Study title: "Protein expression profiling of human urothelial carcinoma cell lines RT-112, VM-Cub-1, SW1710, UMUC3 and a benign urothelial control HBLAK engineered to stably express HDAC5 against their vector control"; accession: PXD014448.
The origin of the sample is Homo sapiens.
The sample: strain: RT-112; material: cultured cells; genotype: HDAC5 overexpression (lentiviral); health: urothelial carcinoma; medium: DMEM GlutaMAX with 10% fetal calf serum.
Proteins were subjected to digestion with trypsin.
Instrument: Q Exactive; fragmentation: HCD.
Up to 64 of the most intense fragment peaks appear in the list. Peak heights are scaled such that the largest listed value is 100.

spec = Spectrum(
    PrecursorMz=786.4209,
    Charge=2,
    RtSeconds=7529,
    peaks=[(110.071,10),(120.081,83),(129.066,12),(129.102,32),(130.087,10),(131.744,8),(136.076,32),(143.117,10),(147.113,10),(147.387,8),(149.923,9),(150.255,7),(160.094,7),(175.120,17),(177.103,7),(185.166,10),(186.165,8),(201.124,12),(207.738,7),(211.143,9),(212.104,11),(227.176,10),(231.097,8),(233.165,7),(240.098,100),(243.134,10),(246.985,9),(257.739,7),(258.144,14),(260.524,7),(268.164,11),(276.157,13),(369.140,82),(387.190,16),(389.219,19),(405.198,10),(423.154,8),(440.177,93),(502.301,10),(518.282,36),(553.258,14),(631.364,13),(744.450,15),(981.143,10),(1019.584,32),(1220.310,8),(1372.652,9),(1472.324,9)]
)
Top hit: [-17.0265]-QQEALFQLLIEEK [very high]
Modified residues: cyclisation to pyroglutamate on the N-terminus | Matched intensity: 71% | Cleavages seen: 10 of 12 | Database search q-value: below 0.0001 | Organism: Homo sapiens | Measured neutral mass: 1570.827 Da
Fragment assignments:
imm. F: 120.08
y1-H2O: 129.10
y1-NH3: 130.09
y1: 147.11
a2: 212.10
internal LL: 227.18
b2: 240.10
internal IE: 243.13
y2-H2O: 258.14
y2: 276.16
b3: 369.14
y3-H2O: 387.19
internal LFQ: 389.22
y3: 405.20
b4-NH3: 423.15
b4: 440.18
internal LFQL: 502.30
y4: 518.28
b5: 553.26
y5: 631.36
y6: 744.45
y8: 1019.58